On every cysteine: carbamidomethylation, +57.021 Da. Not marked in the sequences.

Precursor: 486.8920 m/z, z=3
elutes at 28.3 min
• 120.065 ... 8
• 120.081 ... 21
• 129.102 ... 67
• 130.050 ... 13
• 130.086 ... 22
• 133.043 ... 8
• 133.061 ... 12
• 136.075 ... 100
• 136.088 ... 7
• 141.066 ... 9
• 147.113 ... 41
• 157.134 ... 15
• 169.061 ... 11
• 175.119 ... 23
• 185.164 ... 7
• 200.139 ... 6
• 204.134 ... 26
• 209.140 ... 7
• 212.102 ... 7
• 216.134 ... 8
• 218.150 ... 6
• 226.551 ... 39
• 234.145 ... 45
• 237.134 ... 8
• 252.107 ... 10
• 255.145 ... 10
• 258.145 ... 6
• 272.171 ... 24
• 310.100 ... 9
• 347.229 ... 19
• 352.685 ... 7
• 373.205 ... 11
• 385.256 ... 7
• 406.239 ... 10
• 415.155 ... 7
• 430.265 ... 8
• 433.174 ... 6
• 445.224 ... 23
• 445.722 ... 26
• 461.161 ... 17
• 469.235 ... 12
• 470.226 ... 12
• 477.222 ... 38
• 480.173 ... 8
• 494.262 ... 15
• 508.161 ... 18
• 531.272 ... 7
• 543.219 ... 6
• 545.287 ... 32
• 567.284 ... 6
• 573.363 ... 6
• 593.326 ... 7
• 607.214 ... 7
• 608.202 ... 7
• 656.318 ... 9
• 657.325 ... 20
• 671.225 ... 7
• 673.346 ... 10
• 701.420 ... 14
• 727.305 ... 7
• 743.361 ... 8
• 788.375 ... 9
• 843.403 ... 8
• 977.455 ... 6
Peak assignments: [(147.113, "y(1) +K"), (204.134, "y(2) +G"), (727.305, "y(6)"), (977.455, "y(8) +HL"), (129.102, "y(1)-H2O"), (130.086, "y(1)-NH3"), (120.081, "imm(F)"), (133.043, "imm(C(cam))")]
Peptide: MNHVHLCTFDGK, strong, 90%
PTMs: only the fixed ones | Monoisotopic mass: 1457.6544 Da | Precursor error: -0.1 ppm | Matched intensity: 20% | Measured neutral mass: 1457.654 Da | Residues the ladder does not order: M1-V4, H5-L6, C7-D10

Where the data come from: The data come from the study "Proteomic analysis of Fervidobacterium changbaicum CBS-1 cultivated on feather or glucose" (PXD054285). organism=Fervidobacterium changbaicum. Experimental condition: strain: CBS-1; genome: CP026721. The peptides result from digestion with trypsin. Tandem mass spectra were obtained on Orbitrap Exploris 480.